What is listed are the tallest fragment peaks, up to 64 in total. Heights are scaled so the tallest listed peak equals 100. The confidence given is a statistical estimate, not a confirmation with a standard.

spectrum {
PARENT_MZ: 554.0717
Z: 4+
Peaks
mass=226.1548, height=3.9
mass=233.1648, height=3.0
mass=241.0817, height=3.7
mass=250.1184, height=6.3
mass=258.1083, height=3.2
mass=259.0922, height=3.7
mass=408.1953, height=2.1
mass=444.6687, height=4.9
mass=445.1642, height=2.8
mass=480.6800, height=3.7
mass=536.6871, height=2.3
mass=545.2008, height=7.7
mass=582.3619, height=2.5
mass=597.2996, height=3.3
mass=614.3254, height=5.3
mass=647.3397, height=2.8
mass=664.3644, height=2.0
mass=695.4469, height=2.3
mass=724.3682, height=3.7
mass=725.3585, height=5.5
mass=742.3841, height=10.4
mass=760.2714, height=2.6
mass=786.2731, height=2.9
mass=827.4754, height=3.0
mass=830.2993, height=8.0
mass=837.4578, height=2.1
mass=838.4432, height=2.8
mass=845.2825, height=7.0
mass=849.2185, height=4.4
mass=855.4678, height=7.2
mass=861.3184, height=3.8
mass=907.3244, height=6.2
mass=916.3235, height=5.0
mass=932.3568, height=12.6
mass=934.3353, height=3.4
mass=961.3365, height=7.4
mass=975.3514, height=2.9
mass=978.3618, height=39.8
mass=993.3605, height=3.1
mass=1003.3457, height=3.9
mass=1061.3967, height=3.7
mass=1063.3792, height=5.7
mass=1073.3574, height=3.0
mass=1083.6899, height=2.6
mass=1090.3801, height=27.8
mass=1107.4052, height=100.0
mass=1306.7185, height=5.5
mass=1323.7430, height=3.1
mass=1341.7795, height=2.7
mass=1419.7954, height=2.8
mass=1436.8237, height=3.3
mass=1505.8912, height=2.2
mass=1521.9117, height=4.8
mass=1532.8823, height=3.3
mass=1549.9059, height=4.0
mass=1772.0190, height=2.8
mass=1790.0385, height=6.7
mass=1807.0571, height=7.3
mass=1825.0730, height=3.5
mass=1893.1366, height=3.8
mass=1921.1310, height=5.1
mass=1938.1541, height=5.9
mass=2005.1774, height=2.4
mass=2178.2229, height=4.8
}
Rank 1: QLRSEQLPKKDIIKFLQE
Probability: 90%
Formula: C100H169N27O29
Calculated mass: 2212.2580 Da
Precursor mass error: -0.1 ppm
Matched intensity: 26%
From protein: Peptidyl-prolyl cis-trans isomerase FKBP3 (FKBP3, Q00688)
Fragment matches:
664.3644 y(5)
614.3254 b(5)
742.3841 b(6)
855.4678 b(7)
1323.7430 b(11)
1436.8237 b(12)
1549.9059 b(13)
1825.0730 b(15)
1938.1541 b(16)
258.1083 y(2)-H2O
259.0922 y(2)-NH3
647.3397 y(5)-NH3
1341.7795 y(11)-NH3
597.2996 b(5)-NH3
724.3682 b(6)-H2O
725.3585 b(6)-NH3
837.4578 b(7)-H2O
838.4432 b(7)-NH3
1306.7185 b(11)-NH3
1419.7954 b(12)-NH3
1532.8823 b(13)-NH3
1807.0571 b(15)-H2O
1921.1310 b(16)-NH3
827.4754 a(7)
1521.9117 a(13)
582.3619 PKKDI internal
695.4469 PKKDII internal

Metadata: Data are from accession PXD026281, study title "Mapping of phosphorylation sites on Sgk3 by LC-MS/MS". The specimen is from Homo sapiens. Experimental condition: strain: HEK 293T cells (expression host); material: purified recombinant Sgk3 protein; extract: GluC digest. Enzyme: Glu-C. The data come from Q Exactive. Charge deconvolution was applied to those fragments whose charge was readable.